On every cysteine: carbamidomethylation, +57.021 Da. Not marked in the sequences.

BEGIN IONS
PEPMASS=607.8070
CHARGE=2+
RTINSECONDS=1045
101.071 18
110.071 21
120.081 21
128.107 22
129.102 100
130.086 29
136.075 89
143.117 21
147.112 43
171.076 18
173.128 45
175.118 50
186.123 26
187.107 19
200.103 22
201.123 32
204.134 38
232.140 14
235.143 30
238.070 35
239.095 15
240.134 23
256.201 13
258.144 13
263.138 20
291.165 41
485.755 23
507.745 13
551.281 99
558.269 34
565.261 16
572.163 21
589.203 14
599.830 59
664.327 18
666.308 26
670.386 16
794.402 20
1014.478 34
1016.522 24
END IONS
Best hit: VTGYKDPYSGK, probability 99%
Modifications: none; Theoretical neutral mass: 1213.5979 Da; Precursor error: +1.3 ppm; Share of listed intensity explained: 60%; Protein match: Plectin (PLEC, Q15149); Taxon: Homo sapiens; Measured neutral mass: 1213.599 Da
Explained peaks: 147.112: y(1) | 204.134: y(2) | 291.165: y(3) | 551.281: y(5) | 666.308: y(6) | 794.402: y(7) | 1014.478: y(9) | 507.745: y(9)^2+ | 558.269: y(10)^2+ | 201.123: b(2) | 258.144: b(3) | 664.327: b(6) | 129.102: y(1)-H2O | 130.086: y(1)-NH3 | 186.123: y(2)-H2O | 187.107: y(2)-NH3 | 240.134: b(3)-H2O | 173.128: a(2) | 136.075: immonium Y

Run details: The sample material stems from Homo sapiens. The sample: run type: fraction series; strain: MHCC97H; material: cells; health: hepatocellular carcinoma; method: Q Exactive, data-dependent LC-MS/MS. Frag. method: HCD.